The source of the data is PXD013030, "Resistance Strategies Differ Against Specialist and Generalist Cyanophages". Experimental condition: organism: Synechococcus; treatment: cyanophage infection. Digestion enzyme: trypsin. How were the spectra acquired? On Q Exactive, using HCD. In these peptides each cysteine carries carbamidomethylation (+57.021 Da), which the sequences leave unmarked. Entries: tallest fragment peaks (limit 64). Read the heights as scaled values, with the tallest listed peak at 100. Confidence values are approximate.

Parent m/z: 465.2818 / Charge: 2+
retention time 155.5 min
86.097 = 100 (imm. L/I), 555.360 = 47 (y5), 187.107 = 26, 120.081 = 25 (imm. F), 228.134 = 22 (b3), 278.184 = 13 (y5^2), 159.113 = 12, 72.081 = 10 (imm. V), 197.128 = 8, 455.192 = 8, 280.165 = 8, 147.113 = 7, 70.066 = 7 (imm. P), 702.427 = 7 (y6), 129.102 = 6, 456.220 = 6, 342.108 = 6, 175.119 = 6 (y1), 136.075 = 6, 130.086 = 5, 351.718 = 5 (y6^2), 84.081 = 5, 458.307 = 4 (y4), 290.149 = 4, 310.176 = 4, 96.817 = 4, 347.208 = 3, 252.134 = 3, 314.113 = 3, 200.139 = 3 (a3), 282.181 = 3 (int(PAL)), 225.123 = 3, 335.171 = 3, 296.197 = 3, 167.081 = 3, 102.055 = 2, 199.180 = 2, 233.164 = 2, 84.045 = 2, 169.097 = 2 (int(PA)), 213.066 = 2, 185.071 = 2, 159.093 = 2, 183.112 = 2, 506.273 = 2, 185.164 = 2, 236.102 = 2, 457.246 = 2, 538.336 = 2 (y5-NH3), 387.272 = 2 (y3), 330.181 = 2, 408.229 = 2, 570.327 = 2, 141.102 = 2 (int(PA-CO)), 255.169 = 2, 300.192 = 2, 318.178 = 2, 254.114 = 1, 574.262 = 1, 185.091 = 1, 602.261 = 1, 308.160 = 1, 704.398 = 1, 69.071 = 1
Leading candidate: GGLFPALVR
Match probability: 99%
Molecular formula: C44H72N12O10
Calculated mass: 928.5494 Da
Precursor mass error: -0.4 ppm